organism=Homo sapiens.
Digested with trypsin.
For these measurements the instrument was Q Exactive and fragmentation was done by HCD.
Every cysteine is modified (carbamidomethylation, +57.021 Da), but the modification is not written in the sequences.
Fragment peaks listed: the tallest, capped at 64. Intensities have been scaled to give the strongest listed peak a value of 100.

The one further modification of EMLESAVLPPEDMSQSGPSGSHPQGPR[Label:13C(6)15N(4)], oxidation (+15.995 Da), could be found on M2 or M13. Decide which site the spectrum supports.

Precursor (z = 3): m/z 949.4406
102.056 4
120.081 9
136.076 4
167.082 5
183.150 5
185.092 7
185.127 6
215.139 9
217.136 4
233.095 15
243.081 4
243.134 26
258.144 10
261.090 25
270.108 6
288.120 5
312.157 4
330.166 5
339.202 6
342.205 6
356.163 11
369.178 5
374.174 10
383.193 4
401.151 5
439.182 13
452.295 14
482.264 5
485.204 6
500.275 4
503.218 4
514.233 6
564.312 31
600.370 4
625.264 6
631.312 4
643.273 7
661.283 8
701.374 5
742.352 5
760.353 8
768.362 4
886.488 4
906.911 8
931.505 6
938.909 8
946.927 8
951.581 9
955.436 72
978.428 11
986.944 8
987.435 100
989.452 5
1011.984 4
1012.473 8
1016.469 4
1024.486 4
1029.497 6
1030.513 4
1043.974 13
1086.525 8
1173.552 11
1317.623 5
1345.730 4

Modification at M13 explains b2 at 261.090, y19^2+ at 987.435 and y20^2+ at 1043.974; modification at M2 does not. Localized to M13: EMLESAVLPPEDM[Oxidation]SQSGPSGSHPQGPR[Label:13C(6)15N(4)].

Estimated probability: 98%
Fragment matches: 102.06 a1, 167.08 int PS-18, 185.09 int PS, 185.13 y1, 215.14 int LE-28, 233.10 a2, 243.08 b2-18, 243.13 int LE, 258.14 int SAV, 261.09 b2, 270.11 int ESA-18, 288.12 int ESA, 312.16 int LES-18, 330.17 int LES, 339.20 y3, 356.16 b3-18, 374.17 b3, 439.18 int PPED, 485.20 b4-18, 503.22 b4, 564.31 y5, 643.27 b6-18, 661.28 b6, 701.37 y6, 742.35 b7-18, 760.35 b7, 906.91 y18-64^2+, 938.91 y18^2+, 955.44 y19-64^2+, 978.43 y19-18^2+, 987.44 y19^2+, 1011.98 y20-64^2+, 1012.47 y10-17, 1029.50 y10, 1043.97 y20^2+, 1086.53 y11, 1173.55 y12